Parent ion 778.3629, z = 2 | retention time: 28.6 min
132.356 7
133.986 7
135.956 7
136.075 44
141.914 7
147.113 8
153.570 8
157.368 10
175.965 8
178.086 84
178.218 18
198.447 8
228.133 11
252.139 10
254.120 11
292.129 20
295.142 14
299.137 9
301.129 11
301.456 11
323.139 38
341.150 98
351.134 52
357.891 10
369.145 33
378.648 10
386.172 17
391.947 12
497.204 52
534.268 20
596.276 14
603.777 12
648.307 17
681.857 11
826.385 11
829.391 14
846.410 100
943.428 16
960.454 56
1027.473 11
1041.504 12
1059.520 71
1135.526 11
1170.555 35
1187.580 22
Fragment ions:
147.113	y1 +K
534.268	y4 +HYS
648.307	y5 +N
846.410	y7 +PT
960.454	y8 +N
1059.520	y9 +V
1187.580	y10 +Q
369.145	b2 +(+42.01)-YY
497.204	b3 +Q
596.276	b4 +V
829.391	y7-NH3
943.428	y8-NH3
1041.504	y9-H2O
1170.555	y10-NH3
351.134	b2-H2O
178.086	a1
341.150	a2
228.133	int(QV)
292.129	int(YQ)
301.129	int(HY)
136.075	immonium Y
Potential peptides:
1. (+42.01)-YYQVNPTNHYSK (prob. 85%)
Modified residues: acetylation on the N-terminus
Theoretical neutral mass: 1554.7103 Da
Cleavages seen: 7 of 11
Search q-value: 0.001
Protein: Beta-1,3-glucanase-like protein Glycoside hydrolase family 64 (Fjoh_4176, A5FC90)
Organism: Flavobacterium johnsoniae
Observed mass: 1554.711 Da
Residues whose order the peaks leave open: Y1-Y2, P6-T7, H9-S11

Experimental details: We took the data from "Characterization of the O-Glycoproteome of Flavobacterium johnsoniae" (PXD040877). organism=Flavobacterium johnsoniae UW101. The sample: strain: UW101; extract: SDS-PAGE gel bands, trypsin digest. Proteolytic enzyme: trypsin. MS instrument: Orbitrap Fusion Lumos.